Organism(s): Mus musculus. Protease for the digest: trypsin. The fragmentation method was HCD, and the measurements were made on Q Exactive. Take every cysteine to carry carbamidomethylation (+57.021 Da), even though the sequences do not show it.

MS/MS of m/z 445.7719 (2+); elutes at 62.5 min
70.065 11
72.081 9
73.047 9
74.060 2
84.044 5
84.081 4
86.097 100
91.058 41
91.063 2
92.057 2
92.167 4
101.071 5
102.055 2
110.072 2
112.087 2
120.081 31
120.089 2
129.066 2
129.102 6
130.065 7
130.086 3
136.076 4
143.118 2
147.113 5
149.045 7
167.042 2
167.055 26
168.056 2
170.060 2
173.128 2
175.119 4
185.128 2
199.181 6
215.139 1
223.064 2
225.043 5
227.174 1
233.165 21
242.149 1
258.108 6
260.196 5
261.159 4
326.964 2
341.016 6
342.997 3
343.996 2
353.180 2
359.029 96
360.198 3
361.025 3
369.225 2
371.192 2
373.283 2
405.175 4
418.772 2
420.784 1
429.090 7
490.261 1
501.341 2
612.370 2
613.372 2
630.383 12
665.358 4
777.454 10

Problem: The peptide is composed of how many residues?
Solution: The peptide is 7 residues long.

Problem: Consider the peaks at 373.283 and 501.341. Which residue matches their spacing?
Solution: Observed difference: 128.058. Matching residue: glutamine (Q). Residue mass: 128.059.

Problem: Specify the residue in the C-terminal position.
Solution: Lysine, i.e. K.

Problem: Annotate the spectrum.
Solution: 84.044 imm(E-H2O), 84.081 imm(K-NH3), 86.097 imm(L/I), 101.071 imm(Q), 102.055 imm(E), 120.081 imm(F), 129.102 y1-H2O, 130.086 y1-NH3, 147.113 y1, 233.165 a2, 260.196 y2, 261.159 b2, 353.180 int(EQI-H2O), 371.192 int(EQI), 373.283 y3, 405.175 int(FEQ), 501.341 y4, 612.370 y5-H2O, 630.383 y5, 777.454 y6

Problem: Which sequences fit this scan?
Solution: LFEQILK
Probability correct: 0.99

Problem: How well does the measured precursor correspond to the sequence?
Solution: The error is +2.2 ppm relative to the theoretical m/z of 445.7709.

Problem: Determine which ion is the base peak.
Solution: The ion at m/z 86.097 is imm(L/I), corresponding to the immonium ion of leucine or isoleucine.

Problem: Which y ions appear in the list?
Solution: y1, y2, y3, y4, y5 and y6.